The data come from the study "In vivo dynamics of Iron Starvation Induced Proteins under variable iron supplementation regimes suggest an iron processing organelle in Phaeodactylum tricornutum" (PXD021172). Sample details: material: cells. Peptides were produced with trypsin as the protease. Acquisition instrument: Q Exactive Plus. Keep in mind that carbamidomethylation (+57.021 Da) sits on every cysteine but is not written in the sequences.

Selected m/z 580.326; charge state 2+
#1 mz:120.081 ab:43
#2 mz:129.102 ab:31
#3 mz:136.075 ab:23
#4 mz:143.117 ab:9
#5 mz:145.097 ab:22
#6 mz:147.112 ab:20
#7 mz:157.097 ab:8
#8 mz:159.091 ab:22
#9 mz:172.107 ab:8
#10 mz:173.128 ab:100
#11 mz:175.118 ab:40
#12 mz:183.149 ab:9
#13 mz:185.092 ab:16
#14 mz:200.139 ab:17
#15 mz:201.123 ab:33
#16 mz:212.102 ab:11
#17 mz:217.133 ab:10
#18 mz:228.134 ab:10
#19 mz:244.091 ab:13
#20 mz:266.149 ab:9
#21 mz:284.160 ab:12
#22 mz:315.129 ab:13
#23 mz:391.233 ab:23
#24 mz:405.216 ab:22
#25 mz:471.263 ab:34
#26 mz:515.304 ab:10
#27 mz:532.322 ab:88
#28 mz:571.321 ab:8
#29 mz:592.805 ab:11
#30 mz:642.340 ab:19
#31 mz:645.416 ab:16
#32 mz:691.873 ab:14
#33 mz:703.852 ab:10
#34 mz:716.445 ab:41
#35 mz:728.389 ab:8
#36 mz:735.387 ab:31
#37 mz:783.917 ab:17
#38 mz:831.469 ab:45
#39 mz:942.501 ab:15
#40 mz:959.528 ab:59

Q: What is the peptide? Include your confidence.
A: TVQDALPLFR
Match confidence: high, 99%

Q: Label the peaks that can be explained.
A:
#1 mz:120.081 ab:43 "imm F"
#2 mz:129.102 ab:31 "?"
#3 mz:136.075 ab:23 "?"
#4 mz:143.117 ab:9 "?"
#5 mz:145.097 ab:22 "?"
#6 mz:147.112 ab:20 "?"
#7 mz:157.097 ab:8 "?"
#8 mz:159.091 ab:22 "?"
#9 mz:172.107 ab:8 "?"
#10 mz:173.128 ab:100 "a2"
#11 mz:175.118 ab:40 "y1"
#12 mz:183.149 ab:9 "?"
#13 mz:185.092 ab:16 "?"
#14 mz:200.139 ab:17 "internal VQ-28"
#15 mz:201.123 ab:33 "b2"
#16 mz:212.102 ab:11 "?"
#17 mz:217.133 ab:10 "?"
#18 mz:228.134 ab:10 "internal VQ"
#19 mz:244.091 ab:13 "internal QD"
#20 mz:266.149 ab:9 "?"
#21 mz:284.160 ab:12 "?"
#22 mz:315.129 ab:13 "internal QDA"
#23 mz:391.233 ab:23 "?"
#24 mz:405.216 ab:22 "?"
#25 mz:471.263 ab:34 "y8-18^2"
#26 mz:515.304 ab:10 "?"
#27 mz:532.322 ab:88 "y4"
#28 mz:571.321 ab:8 "precursor-18^2"
#29 mz:592.805 ab:11 "?"
#30 mz:642.340 ab:19 "?"
#31 mz:645.416 ab:16 "?"
#32 mz:691.873 ab:14 "?"
#33 mz:703.852 ab:10 "?"
#34 mz:716.445 ab:41 "y6"
#35 mz:728.389 ab:8 "?"
#36 mz:735.387 ab:31 "?"
#37 mz:783.917 ab:17 "?"
#38 mz:831.469 ab:45 "y7"
#39 mz:942.501 ab:15 "y8-17"
#40 mz:959.528 ab:59 "y8"

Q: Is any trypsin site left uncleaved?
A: No missed sites.

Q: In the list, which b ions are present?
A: b2.